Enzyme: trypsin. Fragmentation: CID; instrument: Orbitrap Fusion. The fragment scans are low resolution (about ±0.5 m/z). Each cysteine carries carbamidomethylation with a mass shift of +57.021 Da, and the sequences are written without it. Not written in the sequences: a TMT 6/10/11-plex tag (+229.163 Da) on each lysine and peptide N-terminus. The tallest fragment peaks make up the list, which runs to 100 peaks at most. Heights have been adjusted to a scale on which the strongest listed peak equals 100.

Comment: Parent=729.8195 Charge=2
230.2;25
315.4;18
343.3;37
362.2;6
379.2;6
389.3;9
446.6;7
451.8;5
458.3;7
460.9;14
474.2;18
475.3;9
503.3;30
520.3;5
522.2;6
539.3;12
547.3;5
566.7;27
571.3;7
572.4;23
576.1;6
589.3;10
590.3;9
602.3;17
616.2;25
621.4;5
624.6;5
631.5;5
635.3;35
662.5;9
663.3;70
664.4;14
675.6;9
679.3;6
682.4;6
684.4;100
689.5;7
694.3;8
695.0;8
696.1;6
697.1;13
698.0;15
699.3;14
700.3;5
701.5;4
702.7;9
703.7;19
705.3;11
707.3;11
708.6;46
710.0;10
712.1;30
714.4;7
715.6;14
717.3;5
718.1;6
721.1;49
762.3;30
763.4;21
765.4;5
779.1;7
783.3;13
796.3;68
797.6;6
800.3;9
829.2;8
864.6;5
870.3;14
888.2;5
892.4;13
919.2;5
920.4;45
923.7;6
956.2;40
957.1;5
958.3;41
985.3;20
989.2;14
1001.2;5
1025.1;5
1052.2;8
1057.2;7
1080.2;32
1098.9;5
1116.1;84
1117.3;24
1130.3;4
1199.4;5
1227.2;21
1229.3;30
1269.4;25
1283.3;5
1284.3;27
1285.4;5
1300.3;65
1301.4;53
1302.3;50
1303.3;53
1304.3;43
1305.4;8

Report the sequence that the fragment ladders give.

The precursor at m/z 729.8195, charge 2+, has a neutral mass of 1457.624 Da.

y series, read from the C-terminus, beginning at water plus a proton (19.018):
y(n) 379.2: +360.2 = a gap, left open
y(n) 539.3: +160.1 = C(+57.02)
y(n) 699.3: +160.0 = C(+57.02)
y(n) 796.3: +97.0 = P
y(n) 956.2: +159.9 = C(+57.02)
y(n) 1116.1: +159.9 = C(+57.02)
Subtract the last y ion from the whole peptide (MH+): 342.5 = L/I with the terminal +229.16

b series | from N-terminus | start H+ (1.007):
b1 343.3: +342.3 = L/I with the terminal +229.16
b2 503.3: +160.0 = C(+57.02)
b3 663.3: +160.0 = C(+57.02)
b5 920.4: +257.1 = maybe A + W, or C(+57.02) + P, or E + Q, or R + T; order not shown
b6 1080.2: +159.8 = C(+57.02)
Taking water and the last b ion from MH+ leaves 360.4 = a gap, left open

These steps get as far as LCCPCC<gap 360.2>, leaving the gaps open. Each L may be isoleucine.

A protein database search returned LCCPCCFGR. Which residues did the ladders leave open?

The gap of 360.2 is FGR, calculated 360.191.
Total: 1457.624 Da calculated, 1457.624 Da from the precursor.

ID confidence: near certain
Peak annotations: y3 = 379.2; y4 = 539.3; y5 = 699.3; y6 = 796.3; y7 = 956.2; y8 = 1116.1; b1 = 343.3; b2 = 503.3; b3 = 663.3; b5 = 920.4; b6 = 1080.2; y3-NH3 = 362.2; y4-NH3 = 522.2; a1 = 315.4; a3 = 635.3; precursor-H2O^2 = 721.1; b3 13C = 664.4; y5 13C = 700.3; y7 13C = 957.1; y8 13C = 1117.3